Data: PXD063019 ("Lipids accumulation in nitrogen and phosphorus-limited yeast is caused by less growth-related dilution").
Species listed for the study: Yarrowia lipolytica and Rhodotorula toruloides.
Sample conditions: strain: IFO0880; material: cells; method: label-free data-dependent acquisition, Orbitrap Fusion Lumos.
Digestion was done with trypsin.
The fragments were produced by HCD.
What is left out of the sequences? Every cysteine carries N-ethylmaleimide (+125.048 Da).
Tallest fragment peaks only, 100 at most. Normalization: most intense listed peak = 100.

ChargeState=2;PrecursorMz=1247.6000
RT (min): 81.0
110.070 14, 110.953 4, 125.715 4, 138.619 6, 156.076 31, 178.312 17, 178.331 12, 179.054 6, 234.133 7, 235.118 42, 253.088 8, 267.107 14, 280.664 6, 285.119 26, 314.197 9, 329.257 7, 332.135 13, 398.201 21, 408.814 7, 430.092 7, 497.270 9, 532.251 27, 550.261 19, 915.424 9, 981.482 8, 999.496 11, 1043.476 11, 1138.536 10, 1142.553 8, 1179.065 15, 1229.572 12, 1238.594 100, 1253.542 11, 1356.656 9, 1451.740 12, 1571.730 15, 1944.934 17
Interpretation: HPDSLPYLSQDVVQADMTVIEH
Reliability: probable
Other contenders: HPDSLPYLSQDVVQADMTVLEH [outside chance]
Modifications: none
Chemical formula: C109H168N28O37S
Calculated monoisotopic mass: 2493.1846 Da
Error: +0.3 ppm
Intensity explained: 72%
Cleavages seen: 12 of 21
Precursor neutral mass: 2493.185 Da
Order not fixed by the main ion series: D3-L5, P6-L8, S9-Q10, D11-V12, A15-T18
Peak assignments for the first candidate: y1 (156.08) | y2 (285.12) | y3 (398.20) | y4 (497.27) | y8 (915.42) | y9 (1043.48) | y10 (1142.55) | y12 (1356.66) | y14 (1571.73) | y17 (1944.93) | y21++ (1179.07) | b2 (235.12) | b5 (550.26) | b10 (1138.54) | y2-H2O (267.11) | b3-H2O (332.14) | b5-H2O (532.25) | precursor-H2O++ (1238.59) | Imm-H (110.07)